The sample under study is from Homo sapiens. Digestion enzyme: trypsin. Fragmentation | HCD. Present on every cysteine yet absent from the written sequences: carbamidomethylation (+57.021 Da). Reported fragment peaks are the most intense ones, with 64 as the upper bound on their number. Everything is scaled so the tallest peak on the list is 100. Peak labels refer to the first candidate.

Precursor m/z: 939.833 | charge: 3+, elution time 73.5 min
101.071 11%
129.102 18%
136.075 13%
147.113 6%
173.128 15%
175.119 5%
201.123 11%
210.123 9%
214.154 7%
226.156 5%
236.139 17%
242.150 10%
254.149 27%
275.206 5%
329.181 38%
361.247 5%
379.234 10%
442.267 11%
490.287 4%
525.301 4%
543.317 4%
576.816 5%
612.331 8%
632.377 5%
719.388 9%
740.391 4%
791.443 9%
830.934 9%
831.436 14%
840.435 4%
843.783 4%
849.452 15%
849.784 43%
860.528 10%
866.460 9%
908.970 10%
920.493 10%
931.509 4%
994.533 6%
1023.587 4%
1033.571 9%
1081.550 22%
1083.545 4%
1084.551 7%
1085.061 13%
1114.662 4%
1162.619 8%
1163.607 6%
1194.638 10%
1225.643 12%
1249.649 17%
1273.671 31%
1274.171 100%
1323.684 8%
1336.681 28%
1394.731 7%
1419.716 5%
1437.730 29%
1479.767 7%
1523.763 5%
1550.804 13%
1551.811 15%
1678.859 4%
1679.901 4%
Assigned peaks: y1+ +K (147.11); y2+ +K (275.21); y6+ (719.39); y7+ +F (866.46); y8+ +Q (994.53); y9+ +S (1081.55); y10+ +L (1194.64); y11+ +E (1323.68); y12+ +A (1394.73); y13+ +E (1523.76); y19++ (1084.55); y23++ (1273.67); y1-H2O+ (129.10); y7-NH3+ (849.45); b2-H2O+ (254.15); b6-H2O+ (632.38); b11-NH3+ (1114.66); b20-NH3++ (1085.06); internal-LSQ (329.18); internal-PPLA (379.23); immonium Q (101.07); immonium Y (136.08)
Putative IDs:
1. (ac)-TKPPLAPGTILYEAELSQFSEDIKK: almost certain, 99%
Modified residues: acetylation on the N-terminus; Formula: C129H205N29O41; Calculated monoisotopic mass: 2816.4848 Da; Matched intensity: 35%; Bond coverage: 12 of 24; Protein's organism: Homo sapiens; Neutral mass: 2816.477 Da; Order not shown by the fragments: T1-K2, P3-A6, P7-Y12, S20-I23